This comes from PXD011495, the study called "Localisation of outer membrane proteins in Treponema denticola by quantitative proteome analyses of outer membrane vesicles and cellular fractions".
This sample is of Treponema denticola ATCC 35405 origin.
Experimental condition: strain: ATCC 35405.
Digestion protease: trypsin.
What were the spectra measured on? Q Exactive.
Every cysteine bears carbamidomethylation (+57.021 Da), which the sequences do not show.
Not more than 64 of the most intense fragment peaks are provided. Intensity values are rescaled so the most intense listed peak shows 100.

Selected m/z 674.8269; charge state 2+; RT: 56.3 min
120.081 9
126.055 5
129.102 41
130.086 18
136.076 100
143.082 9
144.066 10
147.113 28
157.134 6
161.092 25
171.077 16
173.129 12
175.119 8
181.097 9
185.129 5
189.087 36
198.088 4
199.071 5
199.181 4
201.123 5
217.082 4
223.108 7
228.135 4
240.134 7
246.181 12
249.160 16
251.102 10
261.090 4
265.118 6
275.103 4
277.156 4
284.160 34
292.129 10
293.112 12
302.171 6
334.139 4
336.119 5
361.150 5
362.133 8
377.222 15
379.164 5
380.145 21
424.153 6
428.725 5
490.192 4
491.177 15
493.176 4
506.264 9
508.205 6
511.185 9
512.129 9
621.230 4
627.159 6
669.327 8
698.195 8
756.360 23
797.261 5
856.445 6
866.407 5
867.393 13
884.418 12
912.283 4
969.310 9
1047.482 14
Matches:
  TSLYQSYEMVK | 99%
PTMs: none | Formula: C60H93N13O20S | Mass error: +0.9 ppm | Matched intensity: 76% | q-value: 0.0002 | Measured neutral mass: 1347.639 Da | Residues whose order the peaks leave open: T1-S2
Identified fragments:
* 129.102 = y_1-H2O
* 130.086 = y_1-NH3
* 136.076 = imm(Y)
* 147.113 = y_1
* 161.092 = a_2
* 171.077 = b_2-H2O
* 173.129 = SL-CO internal
* 189.087 = b_2
* 201.123 = SL internal
* 223.108 = SY-CO internal
* 246.181 = y_2
* 249.160 = LY-CO internal
* 251.102 = SY internal
* 261.090 = EM internal
* 265.118 = YE-CO internal
* 275.103 = YE-H2O internal
* 277.156 = LY internal
* 284.160 = b_3-H2O
* 292.129 = YQ internal
* 293.112 = YE internal
* 302.171 = b_3
* 361.150 = YQS-H2O internal
* 362.133 = SYE-H2O internal
* 377.222 = y_3
* 379.164 = YQS internal
* 380.145 = SYE internal
* 424.153 = YEM internal
* 506.264 = y_4
* 508.205 = QSYE internal
* 511.185 = SYEM internal
* 669.327 = y_5
* 756.360 = y_6
* 866.407 = y_7-H2O
* 867.393 = y_7-NH3
* 884.418 = y_7
* 1047.482 = y_8